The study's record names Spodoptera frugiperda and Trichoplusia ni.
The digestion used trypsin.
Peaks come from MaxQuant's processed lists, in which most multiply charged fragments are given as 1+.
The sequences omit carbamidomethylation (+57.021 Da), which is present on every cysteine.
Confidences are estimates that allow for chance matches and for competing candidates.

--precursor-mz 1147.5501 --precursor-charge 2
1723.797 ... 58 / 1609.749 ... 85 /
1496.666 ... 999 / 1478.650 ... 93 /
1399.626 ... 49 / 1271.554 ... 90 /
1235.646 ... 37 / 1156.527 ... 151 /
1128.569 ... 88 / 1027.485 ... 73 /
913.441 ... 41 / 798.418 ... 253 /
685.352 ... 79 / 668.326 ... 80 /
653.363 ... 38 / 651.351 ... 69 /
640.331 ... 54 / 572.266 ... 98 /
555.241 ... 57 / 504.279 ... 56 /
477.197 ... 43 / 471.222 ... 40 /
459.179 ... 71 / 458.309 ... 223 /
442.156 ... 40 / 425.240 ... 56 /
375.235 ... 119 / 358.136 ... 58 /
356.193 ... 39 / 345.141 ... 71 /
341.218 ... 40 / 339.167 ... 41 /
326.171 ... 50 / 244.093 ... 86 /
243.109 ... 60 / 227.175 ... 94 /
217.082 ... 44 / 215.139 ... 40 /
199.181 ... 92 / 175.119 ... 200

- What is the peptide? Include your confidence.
    LLTDQNLPQDENDFFESLR, probability 99%

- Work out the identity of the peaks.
    175.119 y1
  199.181 a2
  215.139 internal-LT
  217.082 internal-TD
  227.175 b2
  243.109 internal-QN
  244.093 internal-DQ
  345.141 internal-TDQ
  356.193 internal-QNL
  358.136 internal-DQN
  375.235 y3
  425.240 b4-H2O
  471.222 internal-DQNL
  504.279 y4
  651.351 y5
  668.326 b6-NH3
  685.352 b6
  798.418 y6
  913.441 y7
  1027.485 y8
  1156.527 y9
  1271.554 y10
  1399.626 y11
  1609.749 y13
  1723.797 y14

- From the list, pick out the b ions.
  b2 and b6.

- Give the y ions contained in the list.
  y1, y3, y4, y5, y6, y7, y8, y9, y10, y11, y13 and y14.

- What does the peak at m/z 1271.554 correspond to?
  The ion at m/z 1271.554 is y10, corresponding to the last 10 residues (DENDFFESLR), charge 1+.